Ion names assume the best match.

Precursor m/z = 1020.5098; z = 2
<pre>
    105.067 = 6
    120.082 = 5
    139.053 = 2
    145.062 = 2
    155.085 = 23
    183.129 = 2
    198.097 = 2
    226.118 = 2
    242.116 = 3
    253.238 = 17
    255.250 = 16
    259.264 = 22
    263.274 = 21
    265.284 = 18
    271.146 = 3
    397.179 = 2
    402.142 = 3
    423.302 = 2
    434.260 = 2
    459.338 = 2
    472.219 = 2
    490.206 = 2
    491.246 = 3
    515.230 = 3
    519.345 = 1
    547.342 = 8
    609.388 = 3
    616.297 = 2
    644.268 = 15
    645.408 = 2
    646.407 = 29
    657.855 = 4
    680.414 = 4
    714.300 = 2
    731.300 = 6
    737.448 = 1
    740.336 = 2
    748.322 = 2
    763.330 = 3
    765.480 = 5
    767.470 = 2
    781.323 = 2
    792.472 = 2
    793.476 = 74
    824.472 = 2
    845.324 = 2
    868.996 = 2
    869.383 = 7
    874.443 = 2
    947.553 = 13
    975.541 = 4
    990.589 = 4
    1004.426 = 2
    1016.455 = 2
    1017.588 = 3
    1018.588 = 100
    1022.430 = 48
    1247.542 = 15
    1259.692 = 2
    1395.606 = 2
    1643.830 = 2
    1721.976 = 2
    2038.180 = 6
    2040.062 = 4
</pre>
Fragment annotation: 781.323 -> y6, 1022.430 -> y9 +PGS, 1247.542 -> y12 +PGA, 434.260 -> b1 +(tmtpro)-E, 547.342 -> b2 +I, 646.407 -> b3 +V, 793.476 -> b4 +F, 947.553 -> b6 +PG, 1018.588 -> b7 +A, 1259.692 -> b10 +PGS, 1004.426 -> y9-H2O, 1643.830 -> b13-H2O, 519.345 -> a2, 765.480 -> a4, 990.589 -> a7, 145.062 -> internal GS, 226.118 -> internal PGA, 242.116 -> internal PGS, 402.142 -> internal PGSC(cam), 515.230 -> internal PGSC(cam)L, 644.268 -> internal PGSC(cam)LE, 120.082 -> imm F
Potential peptides:
* (tmtpro)-EIVFPGAPGSC(cam)LESC(cam)L (fairly high)
Mods: a TMTpro tag on the N-terminus, carbamidomethylation on C11 and carbamidomethylation on C15 | Molecular formula: C83[13C]7H143N19[15N]2O28S2 | Intensity explained: 61% | Bond coverage: 7 of 15 | From protein: Fructose-2,6-bisphosphatase TIGAR (Tigar, G3GUK0) | Position in protein: 151-166 | Organism: Cricetulus griseus | Neutral mass: 2039.005 Da | Specificity: one end was not made by the enzyme | Residues the ladder does not order: P5-G6, P8-S10, C11-L16

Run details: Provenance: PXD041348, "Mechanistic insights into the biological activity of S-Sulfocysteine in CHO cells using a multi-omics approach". organism=Cricetulus griseus. Recorded for this sample: run type: fraction series; strain: CHO-K1 GS; material: cells; extract: tryptic peptides, high pH reversed-phase fraction; fraction: fraction 3. The protein sample was treated with trypsin for digestion. Spectra from timsTOF Pro.